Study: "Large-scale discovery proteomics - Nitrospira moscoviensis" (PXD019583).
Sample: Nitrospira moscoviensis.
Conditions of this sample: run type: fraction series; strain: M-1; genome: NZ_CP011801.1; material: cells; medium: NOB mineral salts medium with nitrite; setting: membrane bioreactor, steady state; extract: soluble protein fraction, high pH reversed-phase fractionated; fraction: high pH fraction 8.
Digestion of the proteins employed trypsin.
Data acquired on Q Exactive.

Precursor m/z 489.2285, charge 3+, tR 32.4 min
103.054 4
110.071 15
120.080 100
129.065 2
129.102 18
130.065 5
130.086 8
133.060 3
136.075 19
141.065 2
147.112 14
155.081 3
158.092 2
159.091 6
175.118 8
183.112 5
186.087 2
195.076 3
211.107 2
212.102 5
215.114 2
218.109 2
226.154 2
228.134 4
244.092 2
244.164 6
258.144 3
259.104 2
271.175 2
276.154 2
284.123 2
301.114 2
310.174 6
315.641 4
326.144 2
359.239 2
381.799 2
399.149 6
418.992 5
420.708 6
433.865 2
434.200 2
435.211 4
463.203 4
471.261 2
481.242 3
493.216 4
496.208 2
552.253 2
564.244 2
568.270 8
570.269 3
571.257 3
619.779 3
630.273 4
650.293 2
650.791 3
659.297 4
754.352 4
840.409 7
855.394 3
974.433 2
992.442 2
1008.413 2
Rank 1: LNPGEDPLHC[+57.0215]ASR
Match confidence: 90%
Other contenders: none in contention
PTMs: carbamidomethylation on C10
Mass error: -9.7 ppm
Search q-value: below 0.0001
Source protein: GDP-mannose pyrophosphatase (nudF, A0A0K2G6W8)
Protein positions: 70-82
Neutral mass: 1464.664 Da
Order taken from the database: L1-N2, G4-D6, P7-L8, C10-S12
Ions assigned: imm H (110.071), y1-NH3 (158.092), y1 (175.118), b2-NH3 (211.107), b2 (228.134), y5++ (315.641), y7++ (420.708), y4 (493.216), y10++ (571.257), y11++ (619.779), y5 (630.273), y7 (840.409)